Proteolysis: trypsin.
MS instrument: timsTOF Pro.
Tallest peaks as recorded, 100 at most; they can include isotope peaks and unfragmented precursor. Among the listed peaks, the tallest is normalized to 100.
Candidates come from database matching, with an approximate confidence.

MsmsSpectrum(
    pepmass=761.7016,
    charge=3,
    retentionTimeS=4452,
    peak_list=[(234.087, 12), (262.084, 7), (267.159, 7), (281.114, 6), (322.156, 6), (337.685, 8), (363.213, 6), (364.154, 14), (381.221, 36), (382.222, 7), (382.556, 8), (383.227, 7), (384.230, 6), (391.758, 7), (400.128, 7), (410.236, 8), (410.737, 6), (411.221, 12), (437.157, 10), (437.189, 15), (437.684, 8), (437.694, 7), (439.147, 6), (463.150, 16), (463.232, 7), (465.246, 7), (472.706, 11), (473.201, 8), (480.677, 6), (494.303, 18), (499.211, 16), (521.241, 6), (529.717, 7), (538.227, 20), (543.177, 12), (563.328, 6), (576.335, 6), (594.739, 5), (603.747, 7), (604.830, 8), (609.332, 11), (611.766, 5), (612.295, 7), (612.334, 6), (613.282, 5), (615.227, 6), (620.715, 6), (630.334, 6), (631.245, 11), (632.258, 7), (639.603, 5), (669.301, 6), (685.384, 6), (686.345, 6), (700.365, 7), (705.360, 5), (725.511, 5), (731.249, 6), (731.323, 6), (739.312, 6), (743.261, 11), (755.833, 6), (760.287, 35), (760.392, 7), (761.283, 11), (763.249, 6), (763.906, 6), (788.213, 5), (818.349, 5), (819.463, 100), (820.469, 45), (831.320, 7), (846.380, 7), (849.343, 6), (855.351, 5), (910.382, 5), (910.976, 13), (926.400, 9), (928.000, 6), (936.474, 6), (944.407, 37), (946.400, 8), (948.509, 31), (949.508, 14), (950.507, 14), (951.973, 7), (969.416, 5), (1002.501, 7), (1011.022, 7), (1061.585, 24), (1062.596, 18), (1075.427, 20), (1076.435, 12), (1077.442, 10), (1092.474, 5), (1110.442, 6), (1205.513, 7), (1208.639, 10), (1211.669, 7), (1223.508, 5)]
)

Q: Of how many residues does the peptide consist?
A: It has 20 residues.

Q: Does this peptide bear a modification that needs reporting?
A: Yes. Modification list: carbamidomethylation on C1.

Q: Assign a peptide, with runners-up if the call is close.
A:
  C[+57.0215]TSNPAEIAMFLEPLDLPHK (0.99)

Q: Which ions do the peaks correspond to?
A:
y3+ 381.221
y4+ 494.303
y5+ 609.332
y7+ 819.463
y7++ 410.236
y8+ 948.509
y9+ 1061.585
y10+ 1208.639
y10++ 604.830
y16++ 910.976
b2+ 262.084
b4+ 463.150
b6+ 631.245
b9+ 944.407
y3-H2O+ 363.213
y18-H2O++ 1002.501
b5-NH3+ 543.177
b7-NH3+ 743.261
b8-H2O+ 855.351
b9-H2O+ 926.400
a2+ 234.087
int PAEI 411.221
int IAMF 463.232
int MFLE 521.241
y3+ isotope 382.222
y7++ isotope 410.737
y7+ isotope 820.469
y8+ isotope 949.508
y8+ 2nd isotope 950.507
y9+ isotope 1062.596

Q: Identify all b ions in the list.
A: b2, b4, b6 and b9.

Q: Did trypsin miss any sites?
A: There are none.

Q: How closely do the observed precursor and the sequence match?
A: The m/z should be 761.7098 in theory, so the error is -10.7 ppm.

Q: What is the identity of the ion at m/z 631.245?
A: The peak at m/z 631.245 is the ion b6+, which here means the first 6 residues (CTSNPA), charge 1+.